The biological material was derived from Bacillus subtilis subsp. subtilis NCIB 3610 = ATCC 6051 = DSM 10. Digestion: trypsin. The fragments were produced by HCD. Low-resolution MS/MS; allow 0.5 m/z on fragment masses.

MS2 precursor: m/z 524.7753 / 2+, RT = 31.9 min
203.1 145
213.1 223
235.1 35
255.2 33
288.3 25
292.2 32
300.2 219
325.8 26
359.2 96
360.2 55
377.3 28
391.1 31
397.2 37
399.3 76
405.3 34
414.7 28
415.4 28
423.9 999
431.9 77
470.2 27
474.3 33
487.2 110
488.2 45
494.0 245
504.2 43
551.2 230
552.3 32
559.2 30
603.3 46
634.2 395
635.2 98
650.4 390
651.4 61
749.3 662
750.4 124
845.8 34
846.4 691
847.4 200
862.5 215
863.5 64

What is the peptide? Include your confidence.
{"TTPDFQAIR": "99%"}

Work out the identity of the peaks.
423.9 is y7++, 846.4 is y7, 749.3 is y6, 634.2 is y5, 300.2 is b3, 847.4 is y7 M+1, 203.1 is b2, 750.4 is y6 M+1, 487.2 is y4, 635.2 is y5 M+1, 359.2 is y3, 488.2 is y4 M+1, 397.2 is b4-H2O, 474.3 is y8++, 470.2 is y4-NH3, 288.3 is y2

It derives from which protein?
Aliphatic sulfonates import ATP-binding protein SsuB (ssuB, P97027), residues 226 to 234.